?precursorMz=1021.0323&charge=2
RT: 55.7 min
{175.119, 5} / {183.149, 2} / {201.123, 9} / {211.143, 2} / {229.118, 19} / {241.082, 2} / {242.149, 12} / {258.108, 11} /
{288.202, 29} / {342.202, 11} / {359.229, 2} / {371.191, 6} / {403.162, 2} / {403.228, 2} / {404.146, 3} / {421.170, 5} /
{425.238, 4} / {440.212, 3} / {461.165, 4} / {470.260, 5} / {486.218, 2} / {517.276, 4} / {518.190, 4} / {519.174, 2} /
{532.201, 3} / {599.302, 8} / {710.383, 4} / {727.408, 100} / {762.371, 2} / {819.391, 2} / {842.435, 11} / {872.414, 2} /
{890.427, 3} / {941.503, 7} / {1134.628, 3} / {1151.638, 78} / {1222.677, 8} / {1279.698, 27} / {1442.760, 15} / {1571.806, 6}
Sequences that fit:
* DLLQEYGAPIVDPINDIR (0.99)
Mods: none
Calculated monoisotopic mass: 2040.0528 Da
Mass error: -1.3 ppm
Explained intensity: 94%
Bond coverage: 14 of 17
Neutral mass: 2040.050 Da
Order taken from the database: D1-L2, P9-I10, P13-I14
Fragment annotation: 727.408 is y6, 1151.638 is y10, 288.202 is y2, 1279.698 is y12, 229.118 is b2, 1442.760 is y13, 242.149 is LQ internal, 842.435 is y7, 258.108 is QE internal, 342.202 is b3, 201.123 is a2, 1222.677 is y11, 599.302 is b5, 941.503 is y8, 1571.806 is y14, 371.191 is LQE internal, 470.260 is b4, 421.170 is QEY internal, 175.119 is y1, 710.383 is y6-NH3, 425.238 is PIVD internal, 517.276 is y4, 890.427 is b8, 440.212 is DPIN internal, 403.228 is y3, 819.391 is b7, 211.143 is PI internal, 403.162 is QEY-H2O internal, 762.371 is b6, 183.149 is PI-CO internal, 872.414 is b8-H2O

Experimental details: The sample: run type: standard. The data were collected using HCD fragmentation. The sample consists of synthetic peptides.